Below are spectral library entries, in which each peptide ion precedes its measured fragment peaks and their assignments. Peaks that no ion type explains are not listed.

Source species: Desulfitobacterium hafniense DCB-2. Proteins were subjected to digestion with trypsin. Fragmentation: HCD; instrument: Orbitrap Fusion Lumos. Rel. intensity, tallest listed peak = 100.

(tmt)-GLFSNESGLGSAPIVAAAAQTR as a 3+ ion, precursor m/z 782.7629
102.055 3 imm. E
120.081 3 imm. F
143.119 6 internal-GL-CO
171.114 4 internal-GL
175.120 7 y(1)
183.150 27 internal-PI-CO
211.145 19 internal-PI
214.120 3 internal-AAA
230.171 3 intact tag
259.141 3 y(2)-NH3
276.168 3 y(2)
285.157 3 internal-AAAA
287.193 3 b(1)
310.214 10 internal-PIV
372.283 5 a(2)
381.251 7 internal-APIV
387.200 3 y(3)-NH3
400.278 16 b(2)
404.227 3 y(3)
452.289 5 internal-PIVAA
475.265 7 y(4)
519.352 4 a(3)
523.326 4 internal-PIVAAA
546.302 10 y(5)
547.347 25 b(3)
616.369 5 b(4)-H2O
617.339 19 y(6)
634.379 15 b(4)
688.376 30 y(7)
720.427 3 a(5)
730.412 3 b(5)-H2O
748.422 25 b(5)
787.445 34 y(8)
849.471 8 a(6)
877.465 22 b(6)
900.530 8 y(9)
936.502 4 a(7)
946.487 3 b(7)-H2O
964.498 17 b(7)
980.558 3 y(10)-NH3
993.525 4 a(8)
997.582 100 y(10)
1003.509 12 b(8)-H2O
1021.519 63 b(8)
1068.619 8 y(11)
1106.609 4 a(9)
1134.604 7 b(9)
1155.652 7 y(12)
1191.625 6 b(10)
1212.673 18 y(13)
1250.661 4 a(11)
1260.645 5 b(11)-H2O
1278.657 8 b(11)
1331.684 3 b(12)-H2O
1349.693 5 b(12)
Match confidence: 0.99

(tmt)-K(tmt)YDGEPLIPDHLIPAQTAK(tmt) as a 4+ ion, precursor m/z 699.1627
110.072 92 imm. H
136.076 21 imm. Y
169.098 6 internal-PA
213.088 8 internal-PD
230.171 49 intact tag
350.147 15 internal-PDH
376.278 45 y(1)
433.265 19 b(3)²⁺
447.316 17 y(2)
463.233 7 internal-IPDH
526.298 22 b(5)²⁺
548.365 26 y(3)
574.824 30 b(6)²⁺
631.367 100 b(7)²⁺
676.422 8 y(4)
687.909 83 b(8)²⁺
747.461 19 y(5)
793.948 37 b(10)²⁺
844.513 91 y(6)
862.481 8 b(11)²⁺
865.524 6 b(3)
957.605 6 y(7)
1051.591 11 b(5)
1261.719 10 b(7)
1374.811 12 b(8)
Match confidence: 0.99

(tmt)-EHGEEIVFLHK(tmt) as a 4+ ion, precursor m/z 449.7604
102.056 3 imm. E
110.072 60 imm. H
120.082 37 imm. F
159.078 6 internal-GE-CO
185.167 4 internal-IV-CO
187.073 12 internal-GE
213.162 3 internal-IV
215.141 8 internal-EI-CO
219.151 6 internal-VF-CO
230.172 38 intact tag
241.084 3 internal-EE-H2O
243.136 4 internal-EI
247.147 3 internal-VF
248.642 48 b(2)²⁺
251.153 3 internal-LH
257.174 58 y(2)²⁺
259.095 6 internal-EE
277.153 19 b(3)²⁺
298.106 2 internal-GEE-H2O
313.716 7 y(3)²⁺
316.117 8 internal-GEE
331.222 14 a(1)
341.675 34 b(4)²⁺
359.217 42 b(1)
376.280 75 y(1)
387.252 5 y(4)²⁺
397.192 7 b(5)-H2O²⁺
406.197 100 b(5)²⁺
436.786 4 y(5)²⁺
453.735 5 b(6)-H2O²⁺
462.740 21 b(6)²⁺
468.282 5 a(2)
495.330 2 y(2)-H2O
496.278 13 b(2)
512.275 2 b(7)²⁺
513.341 51 y(2)
553.300 7 b(3)
626.426 11 y(3)
682.343 8 b(4)
773.495 7 y(4)
783.392 4 a(5)
811.387 24 b(5)
872.565 2 y(5)
896.477 2 a(6)
924.472 10 b(6)
1023.542 4 b(7)
Match confidence: 0.99

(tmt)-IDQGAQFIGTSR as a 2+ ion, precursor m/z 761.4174
101.071 6 imm. Q
112.087 5 imm. R-NH3
120.081 22 imm. F
158.093 12 y(1)-NH3
175.120 28 y(1)
200.104 8 internal-AQ
230.171 100 intact tag
244.094 9 internal-DQ
245.126 13 y(2)-NH3
248.140 4 internal-QF-CO
257.126 11 internal-QGA
262.152 8 y(2)
276.136 5 internal-QF
301.116 9 internal-DQG
315.261 25 a(1)
343.256 19 b(1)
346.174 4 y(3)-NH3
372.153 8 internal-DQGA
385.185 9 internal-QGAQ
403.195 9 y(4)-NH3
420.222 13 y(4)
458.284 57 b(2)
516.280 5 y(5)-NH3
533.307 9 y(5)
558.348 6 a(3)
586.343 13 b(3)
643.365 36 b(4)
680.375 8 y(6)
686.407 13 a(5)
714.402 37 b(5)
752.413 5 p-H2O²⁺
808.435 5 y(7)
814.466 15 a(6)
842.461 62 b(6)
879.471 7 y(8)
936.493 17 y(9)
961.535 14 a(7)
989.529 29 b(7)
1046.542 12 y(10)-H2O
1047.526 20 y(10)-NH3
1064.552 72 y(10)
1102.614 6 b(8)
1159.636 4 b(9)
1162.554 4 y(11)-NH3
1179.579 33 y(11)
Match confidence: 0.99